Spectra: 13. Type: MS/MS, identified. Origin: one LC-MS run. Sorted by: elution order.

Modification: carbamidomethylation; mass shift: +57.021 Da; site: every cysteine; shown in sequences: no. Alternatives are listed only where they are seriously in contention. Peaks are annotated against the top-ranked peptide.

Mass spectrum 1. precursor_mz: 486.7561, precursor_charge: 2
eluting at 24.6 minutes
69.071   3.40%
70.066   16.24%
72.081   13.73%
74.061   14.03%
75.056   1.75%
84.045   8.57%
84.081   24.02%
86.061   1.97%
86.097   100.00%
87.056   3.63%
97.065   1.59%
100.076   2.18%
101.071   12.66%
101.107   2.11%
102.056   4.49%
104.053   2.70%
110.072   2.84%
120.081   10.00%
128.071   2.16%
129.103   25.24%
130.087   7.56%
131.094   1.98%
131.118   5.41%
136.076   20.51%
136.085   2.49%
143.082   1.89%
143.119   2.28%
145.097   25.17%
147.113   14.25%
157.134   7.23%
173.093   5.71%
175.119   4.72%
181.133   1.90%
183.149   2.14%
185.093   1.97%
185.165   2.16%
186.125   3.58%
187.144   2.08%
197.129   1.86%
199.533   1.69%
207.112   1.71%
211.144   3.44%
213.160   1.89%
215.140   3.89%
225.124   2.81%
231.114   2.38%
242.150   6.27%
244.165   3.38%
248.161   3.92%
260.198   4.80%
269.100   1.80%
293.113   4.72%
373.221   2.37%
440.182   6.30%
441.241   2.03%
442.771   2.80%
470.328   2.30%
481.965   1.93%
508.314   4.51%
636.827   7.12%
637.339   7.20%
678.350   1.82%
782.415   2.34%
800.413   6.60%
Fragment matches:
mz,ion
74.061,a1
84.045,immonium E-H2O
84.081,immonium K-NH3
86.097,immonium L/I
101.107,immonium K
102.056,immonium E
120.081,immonium F
129.103,y1-H2O
130.087,y1-NH3
136.076,immonium Y
145.097,a2
147.113,y1
173.093,b2
187.144,internal-IT-CO
197.129,internal-IT-H2O
215.140,internal-IT
248.161,y2
293.113,internal-YE
440.182,internal-YEF
508.314,y4
782.415,y6-H2O
800.413,y6
Possible peptides:
1. TAYEFITK [probable]
Bonds covered: 4 of 7
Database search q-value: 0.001
Source protein: Rubredoxin (ANACAC_00513, B0MAD8)

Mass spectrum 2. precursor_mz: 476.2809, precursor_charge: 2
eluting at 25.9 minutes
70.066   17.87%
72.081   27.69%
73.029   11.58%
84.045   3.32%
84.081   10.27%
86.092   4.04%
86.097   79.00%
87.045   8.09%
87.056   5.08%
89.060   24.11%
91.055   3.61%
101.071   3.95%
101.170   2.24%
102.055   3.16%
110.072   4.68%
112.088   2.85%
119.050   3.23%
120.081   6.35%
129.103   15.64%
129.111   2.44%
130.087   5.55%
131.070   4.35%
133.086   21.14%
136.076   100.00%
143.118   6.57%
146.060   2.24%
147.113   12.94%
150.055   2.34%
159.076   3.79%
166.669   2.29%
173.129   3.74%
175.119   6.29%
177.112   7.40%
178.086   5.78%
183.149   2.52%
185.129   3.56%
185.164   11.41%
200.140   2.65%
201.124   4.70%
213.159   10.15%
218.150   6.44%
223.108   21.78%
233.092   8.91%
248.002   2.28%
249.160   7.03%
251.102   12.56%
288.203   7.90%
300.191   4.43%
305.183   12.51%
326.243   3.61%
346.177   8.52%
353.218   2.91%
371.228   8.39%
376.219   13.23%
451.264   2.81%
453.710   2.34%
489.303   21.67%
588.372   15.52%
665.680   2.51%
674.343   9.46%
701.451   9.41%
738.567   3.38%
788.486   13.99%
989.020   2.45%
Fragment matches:
mz,ion
72.081,immonium V
84.081,immonium K-NH3
86.097,immonium L/I
129.103,y1-H2O
130.087,y1-NH3
136.076,immonium Y
147.113,y1
159.076,internal-AS
185.129,internal-IA
185.164,internal-LV-CO
200.140,y2-H2O
201.124,y2-NH3
213.159,internal-LV
218.150,y2
223.108,a2
233.092,b2-H2O
251.102,b2
300.191,internal-SLV
305.183,y3
326.243,internal-LVI
346.177,b3-H2O
371.228,internal-VIAS
376.219,y4
489.303,y5
588.372,y6
701.451,y7
788.486,y8
Possible peptides:
1. YSLVIASAK [confident]
Bonds covered: 8 of 8
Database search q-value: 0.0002
Source protein: DNA-directed RNA polymerase subunit omega (rpoZ, B0ME83)

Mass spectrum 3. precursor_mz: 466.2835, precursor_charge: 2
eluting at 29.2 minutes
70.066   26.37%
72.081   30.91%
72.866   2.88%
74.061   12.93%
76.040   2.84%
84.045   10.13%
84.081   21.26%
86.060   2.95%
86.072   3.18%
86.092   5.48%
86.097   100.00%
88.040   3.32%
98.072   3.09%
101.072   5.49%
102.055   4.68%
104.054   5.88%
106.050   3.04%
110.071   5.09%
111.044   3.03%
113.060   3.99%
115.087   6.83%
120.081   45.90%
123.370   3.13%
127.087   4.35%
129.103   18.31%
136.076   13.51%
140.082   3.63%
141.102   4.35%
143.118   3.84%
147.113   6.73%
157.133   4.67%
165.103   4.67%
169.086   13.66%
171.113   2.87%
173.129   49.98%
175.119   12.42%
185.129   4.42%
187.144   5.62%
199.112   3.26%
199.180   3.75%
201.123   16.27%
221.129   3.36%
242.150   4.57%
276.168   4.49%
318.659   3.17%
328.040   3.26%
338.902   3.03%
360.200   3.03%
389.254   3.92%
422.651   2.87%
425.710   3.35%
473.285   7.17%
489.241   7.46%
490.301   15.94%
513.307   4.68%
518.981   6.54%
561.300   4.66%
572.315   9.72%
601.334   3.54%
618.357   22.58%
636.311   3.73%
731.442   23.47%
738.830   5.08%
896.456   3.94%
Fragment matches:
mz,ion
74.061,immonium T
84.045,immonium Q-NH3
86.097,immonium L/I
101.072,immonium Q
173.129,a2
175.119,y1
201.123,b2
276.168,y2
389.254,y3
490.301,y4
601.334,y5-NH3
618.357,y5
731.442,y6
Possible peptides:
1. SIIQTLTR [confident]
Bonds covered: 6 of 7
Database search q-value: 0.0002
Source protein: Multifunctional fusion protein (secD, B0MBW9)

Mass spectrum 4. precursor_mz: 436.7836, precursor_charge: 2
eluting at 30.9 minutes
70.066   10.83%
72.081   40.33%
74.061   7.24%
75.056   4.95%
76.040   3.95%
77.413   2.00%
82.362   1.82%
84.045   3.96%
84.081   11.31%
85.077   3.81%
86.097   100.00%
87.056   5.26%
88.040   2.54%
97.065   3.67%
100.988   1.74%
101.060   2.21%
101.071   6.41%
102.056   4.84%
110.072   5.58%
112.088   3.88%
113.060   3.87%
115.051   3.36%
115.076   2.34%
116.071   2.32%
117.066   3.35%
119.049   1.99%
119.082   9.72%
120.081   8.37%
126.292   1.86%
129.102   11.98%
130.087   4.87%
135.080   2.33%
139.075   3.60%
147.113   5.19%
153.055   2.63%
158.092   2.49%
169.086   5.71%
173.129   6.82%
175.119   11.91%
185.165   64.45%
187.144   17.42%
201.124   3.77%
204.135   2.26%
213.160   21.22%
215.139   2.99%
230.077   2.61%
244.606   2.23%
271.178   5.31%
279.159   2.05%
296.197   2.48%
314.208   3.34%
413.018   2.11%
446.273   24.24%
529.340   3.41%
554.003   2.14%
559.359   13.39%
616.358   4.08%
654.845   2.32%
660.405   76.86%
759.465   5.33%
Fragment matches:
mz,ion
72.081,immonium V
74.061,immonium T
86.097,immonium L/I
112.088,immonium R-NH3
158.092,y1-NH3
173.129,internal-VT-CO
175.119,y1
185.165,a2
187.144,internal-TL-CO
201.124,internal-VT
213.160,b2
215.139,internal-TL
271.178,y2-NH3
296.197,b3-H2O
314.208,b3
446.273,y4
559.359,y5
660.405,y6
Possible peptides:
1. LVTLSALR [confident]
Bonds covered: 4 of 7
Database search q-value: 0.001
Source protein: Glutamine--tRNA ligase (glnS, B0MGP1)

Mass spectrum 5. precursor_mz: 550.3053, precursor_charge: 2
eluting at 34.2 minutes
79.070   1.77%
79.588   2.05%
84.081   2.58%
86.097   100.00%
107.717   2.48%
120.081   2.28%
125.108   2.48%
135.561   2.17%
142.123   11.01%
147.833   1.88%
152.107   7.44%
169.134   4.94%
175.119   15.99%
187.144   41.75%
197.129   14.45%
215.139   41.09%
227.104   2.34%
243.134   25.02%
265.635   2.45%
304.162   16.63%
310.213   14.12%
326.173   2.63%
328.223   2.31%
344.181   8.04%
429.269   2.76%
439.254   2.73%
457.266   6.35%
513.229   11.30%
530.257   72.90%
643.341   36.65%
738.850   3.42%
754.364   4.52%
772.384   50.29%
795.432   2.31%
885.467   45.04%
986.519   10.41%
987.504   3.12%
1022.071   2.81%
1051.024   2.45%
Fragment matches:
mz,ion
86.097,immonium L/I
175.119,y1
187.144,a2
197.129,b2-H2O
215.139,b2
227.104,internal-PE
243.134,internal-IE
265.635,y4²⁺
304.162,y2
310.213,b3-H2O
326.173,internal-TIE-H2O
328.223,b3
344.181,internal-TIE
429.269,a4
439.254,b4-H2O
457.266,b4
513.229,y4-NH3
530.257,y4
643.341,y5
772.384,y6
885.467,y7
986.519,y8
Possible peptides:
1. LTIEIPEER [confident]
Bonds covered: 7 of 8
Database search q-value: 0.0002
Source protein: Uncharacterized protein (ANACAC_01344, B0MCQ2)

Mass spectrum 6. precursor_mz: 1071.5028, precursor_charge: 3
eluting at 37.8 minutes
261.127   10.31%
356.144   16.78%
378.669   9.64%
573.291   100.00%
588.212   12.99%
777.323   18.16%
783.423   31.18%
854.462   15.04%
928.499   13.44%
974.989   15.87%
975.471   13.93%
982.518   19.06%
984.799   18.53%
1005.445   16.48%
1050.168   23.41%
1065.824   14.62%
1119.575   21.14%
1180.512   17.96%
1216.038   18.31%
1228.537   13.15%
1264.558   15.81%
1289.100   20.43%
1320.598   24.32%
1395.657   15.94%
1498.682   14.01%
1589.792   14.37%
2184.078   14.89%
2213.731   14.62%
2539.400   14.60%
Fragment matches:
mz,ion
261.127,b2
356.144,internal-PEE
573.291,y5
777.323,b6
783.423,y7
854.462,y8
974.989,y19²⁺
982.518,y10
984.799,y27³⁺
1005.445,b8
1050.168,precursor-CH4SO³⁺
1065.824,precursor-NH3³⁺
1119.575,y11
1264.558,b10
1320.598,b24²⁺
Possible peptides:
1. M[Oxidation]IYSHEVEQMCTVAQGVNHGAAPIPEEAK [probable]
Bonds covered: 9 of 28
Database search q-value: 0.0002
Source protein: NIF system FeS cluster assembly NifU N-terminal domain-containing protein (ANACAC_01372, B0MCT0)

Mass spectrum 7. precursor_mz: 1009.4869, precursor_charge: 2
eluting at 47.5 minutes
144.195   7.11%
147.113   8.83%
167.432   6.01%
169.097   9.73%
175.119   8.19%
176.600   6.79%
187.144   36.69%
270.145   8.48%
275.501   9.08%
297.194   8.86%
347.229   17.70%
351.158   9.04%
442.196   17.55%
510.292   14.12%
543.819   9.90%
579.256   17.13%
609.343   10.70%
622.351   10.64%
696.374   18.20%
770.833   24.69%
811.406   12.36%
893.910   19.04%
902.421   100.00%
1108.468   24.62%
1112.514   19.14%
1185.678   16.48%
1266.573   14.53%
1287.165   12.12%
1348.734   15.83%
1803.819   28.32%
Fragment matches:
mz,ion
147.113,y1
169.097,internal-PA
187.144,a2
270.145,internal-PAT
347.229,y3
442.196,internal-PATGD
510.292,y4
579.256,internal-PATGDH
696.374,y5
811.406,y6
893.910,y15-NH3²⁺
902.421,y15²⁺
1112.514,y8
1803.819,y15
Possible peptides:
1. TIPATGDHLWDDWYTVK [probable]
Bonds covered: 7 of 16
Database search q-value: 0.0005
Source protein: Bacterial group 2 Ig-like protein (ANACAC_02628, B0MGB8)

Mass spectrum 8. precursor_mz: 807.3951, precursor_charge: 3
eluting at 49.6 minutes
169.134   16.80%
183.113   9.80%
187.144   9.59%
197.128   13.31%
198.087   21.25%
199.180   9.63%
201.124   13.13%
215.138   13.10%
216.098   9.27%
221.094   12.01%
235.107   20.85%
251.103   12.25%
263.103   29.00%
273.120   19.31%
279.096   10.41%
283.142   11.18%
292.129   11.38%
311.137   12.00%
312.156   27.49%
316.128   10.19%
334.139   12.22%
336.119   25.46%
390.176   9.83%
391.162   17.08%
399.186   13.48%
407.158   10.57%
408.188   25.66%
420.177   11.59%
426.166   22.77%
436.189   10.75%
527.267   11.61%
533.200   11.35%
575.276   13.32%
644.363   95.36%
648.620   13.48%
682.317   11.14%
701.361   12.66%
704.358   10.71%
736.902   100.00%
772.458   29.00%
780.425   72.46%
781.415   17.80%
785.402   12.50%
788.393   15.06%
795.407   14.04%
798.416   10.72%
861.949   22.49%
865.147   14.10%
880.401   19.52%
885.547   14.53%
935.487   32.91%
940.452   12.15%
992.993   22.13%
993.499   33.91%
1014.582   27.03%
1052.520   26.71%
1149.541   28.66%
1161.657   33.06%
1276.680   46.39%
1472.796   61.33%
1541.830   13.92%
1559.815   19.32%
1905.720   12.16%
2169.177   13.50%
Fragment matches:
mz,ion
169.134,internal-PV-CO
187.144,internal-TI-CO
197.128,internal-PV
198.087,b3-H2O
215.138,internal-TI
216.098,b3
221.094,internal-GY
235.107,internal-DF-CO
251.103,internal-YS
263.103,internal-DF
273.120,b4
279.096,internal-YD
283.142,internal-FY-CO
292.129,internal-AGY
311.137,internal-FY
312.156,internal-PVD
336.119,internal-GYD
399.186,internal-SPVD
407.158,internal-AGYD
408.188,a5
426.166,internal-YDF
436.189,b5
533.200,b6-H2O
644.363,y6
736.902,y13²⁺
772.458,y7
780.425,y14²⁺
861.949,y15²⁺
880.401,b16-NH3²⁺
885.547,y8
935.487,y16²⁺
992.993,y17²⁺
993.499,y17²⁺ iso1
1014.582,y9
1161.657,y10
1276.680,y11
1472.796,y13
1541.830,y14-H2O
1559.815,y14
Possible peptides:
1. GSAGYDFYSPVDFELKPGETIK [confident]
Bonds covered: 13 of 21
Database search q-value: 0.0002
Source protein: dUTP diphosphatase (dut, B0MH86)

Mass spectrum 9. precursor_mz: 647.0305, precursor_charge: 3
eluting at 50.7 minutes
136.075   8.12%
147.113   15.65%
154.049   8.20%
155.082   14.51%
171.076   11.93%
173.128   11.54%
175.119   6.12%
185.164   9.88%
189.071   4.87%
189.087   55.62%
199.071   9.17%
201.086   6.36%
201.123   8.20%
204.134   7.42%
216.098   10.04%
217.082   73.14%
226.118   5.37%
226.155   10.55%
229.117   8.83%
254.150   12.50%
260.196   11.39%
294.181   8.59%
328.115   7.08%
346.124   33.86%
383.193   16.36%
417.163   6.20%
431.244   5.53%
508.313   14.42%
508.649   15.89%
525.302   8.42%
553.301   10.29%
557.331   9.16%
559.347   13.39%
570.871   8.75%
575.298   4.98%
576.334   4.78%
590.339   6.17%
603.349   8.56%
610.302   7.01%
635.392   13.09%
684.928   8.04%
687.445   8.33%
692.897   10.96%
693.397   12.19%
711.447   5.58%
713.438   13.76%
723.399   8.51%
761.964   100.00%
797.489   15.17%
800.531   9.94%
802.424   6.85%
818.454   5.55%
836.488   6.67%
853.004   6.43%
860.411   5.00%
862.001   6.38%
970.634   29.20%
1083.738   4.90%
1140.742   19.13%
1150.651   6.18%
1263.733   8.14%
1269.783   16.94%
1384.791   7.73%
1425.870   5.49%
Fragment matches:
mz,ion
147.113,y1
155.082,internal-PG
189.087,a2
199.071,b2-H2O
201.086,internal-EA
201.123,internal-VE-CO
217.082,b2
226.118,internal-APG
229.117,internal-VE
254.150,internal-PGV
260.196,y2
328.115,b3-H2O
346.124,b3
383.193,internal-PGVE
417.163,b4
553.301,internal-PGVEGL
559.347,y5
570.871,y11²⁺
635.392,y12²⁺
684.928,y13²⁺
687.445,y6
713.438,y14²⁺
761.964,y15²⁺
797.489,y16²⁺
800.531,y7
853.004,y17-H2O²⁺
862.001,y17²⁺
970.634,y9
1140.742,y11
1269.783,y12
1425.870,y14
Possible peptides:
1. SEEAPGVEGLGLLKGEILK [confident]
Bonds covered: 13 of 18
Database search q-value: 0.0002
Source protein: Imidazole glycerol phosphate synthase subunit HisH (hisH, B0MA10)

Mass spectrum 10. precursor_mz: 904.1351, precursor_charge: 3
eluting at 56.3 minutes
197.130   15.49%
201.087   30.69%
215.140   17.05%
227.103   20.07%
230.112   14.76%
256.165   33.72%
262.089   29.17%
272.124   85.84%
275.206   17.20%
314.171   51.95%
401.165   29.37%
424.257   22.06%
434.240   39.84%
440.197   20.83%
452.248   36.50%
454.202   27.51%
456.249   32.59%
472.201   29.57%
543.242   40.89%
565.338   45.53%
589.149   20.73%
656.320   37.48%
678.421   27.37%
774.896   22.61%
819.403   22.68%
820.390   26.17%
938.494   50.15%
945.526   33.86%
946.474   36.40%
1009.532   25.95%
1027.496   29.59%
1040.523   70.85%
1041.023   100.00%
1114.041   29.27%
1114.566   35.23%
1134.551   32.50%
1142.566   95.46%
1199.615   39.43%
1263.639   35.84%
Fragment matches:
mz,ion
275.206,y2
314.171,b3
774.896,y13²⁺
946.474,y16²⁺
1040.523,b19²⁺
1041.023,b19²⁺ iso1
1114.041,y19²⁺
1142.566,y20²⁺
1263.639,y22²⁺
Possible peptides:
1. ALELGFTSVMLDASRDPFEENIKK [probable]
Bonds covered: 8 of 23
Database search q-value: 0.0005
Source protein: Ketose-bisphosphate aldolase (ANACAC_00466, B0MA91)

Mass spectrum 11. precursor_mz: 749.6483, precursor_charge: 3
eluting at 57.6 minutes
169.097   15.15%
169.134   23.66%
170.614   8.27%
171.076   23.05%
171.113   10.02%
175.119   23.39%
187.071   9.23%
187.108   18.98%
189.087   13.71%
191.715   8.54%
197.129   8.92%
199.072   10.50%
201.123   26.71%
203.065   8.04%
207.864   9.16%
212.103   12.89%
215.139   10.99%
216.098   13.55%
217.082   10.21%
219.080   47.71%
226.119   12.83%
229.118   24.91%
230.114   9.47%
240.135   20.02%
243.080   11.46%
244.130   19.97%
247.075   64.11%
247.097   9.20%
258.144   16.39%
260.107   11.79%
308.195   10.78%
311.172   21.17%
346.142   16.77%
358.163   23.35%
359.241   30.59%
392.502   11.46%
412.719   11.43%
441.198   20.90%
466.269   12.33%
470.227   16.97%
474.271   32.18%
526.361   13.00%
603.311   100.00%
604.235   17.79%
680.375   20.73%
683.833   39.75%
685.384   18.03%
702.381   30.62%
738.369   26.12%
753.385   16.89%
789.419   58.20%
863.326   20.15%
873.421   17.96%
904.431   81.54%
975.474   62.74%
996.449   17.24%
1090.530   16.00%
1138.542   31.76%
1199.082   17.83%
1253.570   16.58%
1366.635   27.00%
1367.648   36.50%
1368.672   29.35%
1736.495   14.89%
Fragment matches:
mz,ion
169.097,internal-SV-H2O
175.119,y1
187.071,internal-AD
187.108,internal-SV
201.123,internal-VE-CO
203.065,internal-DS
219.080,a2
229.118,internal-VE
247.075,b2
260.107,internal-MQ
346.142,b3
358.163,internal-VEE
359.241,y3
474.271,y4
603.311,y5
604.235,b5
702.381,y6
789.419,y7
863.326,b7
904.431,y8
975.474,y9
1138.542,y10
1253.570,y11
Possible peptides:
1. DMVEEMQMDYADSVEDAIR [confident]
Bonds covered: 14 of 18
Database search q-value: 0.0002
Source protein: Uncharacterized protein (ANACAC_01344, B0MCQ2)

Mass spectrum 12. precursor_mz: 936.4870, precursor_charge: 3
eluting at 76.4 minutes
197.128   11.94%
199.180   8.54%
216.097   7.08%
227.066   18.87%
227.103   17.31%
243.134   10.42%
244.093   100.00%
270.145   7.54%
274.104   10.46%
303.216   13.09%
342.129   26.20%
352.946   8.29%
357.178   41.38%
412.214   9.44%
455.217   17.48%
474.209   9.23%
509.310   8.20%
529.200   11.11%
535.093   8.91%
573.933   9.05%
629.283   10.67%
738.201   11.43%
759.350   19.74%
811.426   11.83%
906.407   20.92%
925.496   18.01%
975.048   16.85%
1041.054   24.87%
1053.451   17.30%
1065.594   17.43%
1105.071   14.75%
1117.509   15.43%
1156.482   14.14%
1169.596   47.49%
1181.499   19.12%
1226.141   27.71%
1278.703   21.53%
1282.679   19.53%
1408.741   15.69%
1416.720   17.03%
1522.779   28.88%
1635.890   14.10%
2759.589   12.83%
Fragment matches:
mz,ion
216.097,a2
227.066,b2-NH3
243.134,internal-IE
244.093,b2
357.178,b3
509.310,y4
925.496,y17²⁺
975.048,y18²⁺
1065.594,y9
1105.071,y20²⁺
1169.596,y21²⁺
1226.141,y22²⁺
1278.703,y12
1282.679,y23²⁺
1522.779,y14
Possible peptides:
1. DQIIEEMVTLLDEGGVLADKEAYKK [probable]
Bonds covered: 10 of 24
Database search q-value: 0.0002
Source protein: PTS system fructose-specific EIIABC component (fruA, B0MEG1)

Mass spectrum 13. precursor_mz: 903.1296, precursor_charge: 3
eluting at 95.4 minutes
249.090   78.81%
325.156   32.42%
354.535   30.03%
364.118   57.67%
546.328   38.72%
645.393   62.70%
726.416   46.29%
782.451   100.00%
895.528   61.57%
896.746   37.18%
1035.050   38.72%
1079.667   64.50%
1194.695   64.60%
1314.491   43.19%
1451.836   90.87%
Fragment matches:
mz,ion
249.090,b2
364.118,b3
546.328,y5
645.393,y6
726.416,y14²⁺
782.451,y7
895.528,y8
1035.050,y19²⁺
1079.667,y10
1194.695,y11
1451.836,y14
Possible peptides:
1. M[Oxidation]TDFGAFVELESGIDALLHVSQIAK [probable]
Bonds covered: 10 of 24
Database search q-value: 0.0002
Source protein: 4-hydroxy-3-methylbut-2-enyl diphosphate reductase (ispH, B0MJ43)

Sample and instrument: The study's record names Anaerostipes caccae and Pseudoramibacter alactolyticus. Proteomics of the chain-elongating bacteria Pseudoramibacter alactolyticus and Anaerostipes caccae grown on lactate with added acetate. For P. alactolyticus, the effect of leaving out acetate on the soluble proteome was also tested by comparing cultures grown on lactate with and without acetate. The sample: material: cells; time: mid-exponential phase. The digestion used trypsin. Note that the data were acquired on Q Exactive with HCD fragmentation.